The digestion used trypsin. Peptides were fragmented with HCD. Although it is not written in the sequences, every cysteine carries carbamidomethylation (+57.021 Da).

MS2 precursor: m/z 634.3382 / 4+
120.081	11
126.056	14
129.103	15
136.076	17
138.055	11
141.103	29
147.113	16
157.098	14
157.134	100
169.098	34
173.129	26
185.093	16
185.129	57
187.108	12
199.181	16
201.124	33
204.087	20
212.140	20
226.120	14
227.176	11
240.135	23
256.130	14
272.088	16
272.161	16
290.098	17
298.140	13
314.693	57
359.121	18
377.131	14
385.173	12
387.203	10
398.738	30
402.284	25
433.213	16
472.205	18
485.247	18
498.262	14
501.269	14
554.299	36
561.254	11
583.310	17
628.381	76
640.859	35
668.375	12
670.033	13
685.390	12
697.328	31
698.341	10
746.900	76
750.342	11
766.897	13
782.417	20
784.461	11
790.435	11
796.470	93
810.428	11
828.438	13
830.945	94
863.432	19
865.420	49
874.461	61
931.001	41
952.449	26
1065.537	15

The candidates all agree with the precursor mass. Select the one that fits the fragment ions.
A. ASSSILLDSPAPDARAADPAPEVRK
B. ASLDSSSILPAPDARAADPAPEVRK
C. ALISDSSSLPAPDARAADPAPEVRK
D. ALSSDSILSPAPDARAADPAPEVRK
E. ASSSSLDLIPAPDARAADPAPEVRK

ALSSDSILSPAPDARAADPAPEVRK, listed as D.

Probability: 0.99
Peak labels:
129.103	y1-H2O
141.103	int. PA-CO
147.113	y1
157.098	int. SP-CO
157.134	a2
169.098	int. PA
173.129	int. LS-CO
185.093	int. SP
185.129	b2
199.181	int. IL-CO
201.124	int. LS
227.176	int. IL
256.130	int. SPA
272.088	int. SSD-H2O
272.161	b3
290.098	int. SSD
298.140	int. APE
314.693	y5^2
377.131	int. SSDS
398.738	y7^2
402.284	y3
554.299	y16^3
561.254	b6
583.310	y17^3
628.381	y5
640.859	y12^2
746.900	y14^2
782.417	y15^2
796.470	y7
830.945	y16^2
874.461	b9
931.001	y18^2